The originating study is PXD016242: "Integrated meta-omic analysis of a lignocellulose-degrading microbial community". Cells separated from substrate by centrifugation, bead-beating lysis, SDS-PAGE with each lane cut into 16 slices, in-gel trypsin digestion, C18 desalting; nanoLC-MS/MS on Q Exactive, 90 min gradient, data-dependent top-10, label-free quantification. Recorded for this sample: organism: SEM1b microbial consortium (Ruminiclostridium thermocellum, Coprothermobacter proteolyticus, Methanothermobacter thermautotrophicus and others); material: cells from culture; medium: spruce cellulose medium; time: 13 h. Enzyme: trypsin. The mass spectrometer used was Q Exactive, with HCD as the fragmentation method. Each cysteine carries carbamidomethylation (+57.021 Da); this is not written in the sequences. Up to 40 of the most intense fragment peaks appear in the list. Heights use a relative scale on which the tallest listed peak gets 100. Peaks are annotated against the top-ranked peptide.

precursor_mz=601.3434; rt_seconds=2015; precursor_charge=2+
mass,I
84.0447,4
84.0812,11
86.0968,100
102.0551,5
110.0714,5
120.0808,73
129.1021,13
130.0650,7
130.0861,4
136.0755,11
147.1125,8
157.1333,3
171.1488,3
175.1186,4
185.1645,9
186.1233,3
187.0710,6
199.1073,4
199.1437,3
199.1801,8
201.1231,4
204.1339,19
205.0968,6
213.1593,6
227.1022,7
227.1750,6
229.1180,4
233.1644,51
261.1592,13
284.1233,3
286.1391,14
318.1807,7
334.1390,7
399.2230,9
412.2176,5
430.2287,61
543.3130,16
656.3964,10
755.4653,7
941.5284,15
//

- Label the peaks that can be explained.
  84.0447,imm. E-H2O
84.0812,imm. K-NH3
86.0968,imm. L/I
102.0551,imm. E
120.0808,imm. F
129.1021,y1-H2O
130.0861,y1-NH3
147.1125,y1
185.1645,internal VI-CO
186.1233,y2-H2O
187.0710,internal GE
199.1073,internal PE-CO
199.1801,internal IL-CO
201.1231,internal EV-CO
204.1339,y2
205.0968,internal FG
213.1593,internal VI
227.1022,internal PE
227.1750,internal IL
229.1180,internal EV
233.1644,a2
261.1592,b2
284.1233,internal PEG
286.1391,internal GEV
318.1807,b3
334.1390,internal FGE
399.2230,internal GEVI
412.2176,y4-H2O
430.2287,y4
543.3130,y5
656.3964,y6
755.4653,y7
941.5284,y9

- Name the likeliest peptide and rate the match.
  LFGEVILPEGK
Est. probability: 0.99

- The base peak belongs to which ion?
  The annotation at m/z 86.0968 is imm. L/I, which stands for the immonium ion of leucine or isoleucine.

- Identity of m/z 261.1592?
  The m/z 261.1592 peak is b2, meaning the first 2 residues (LF), charge 1+.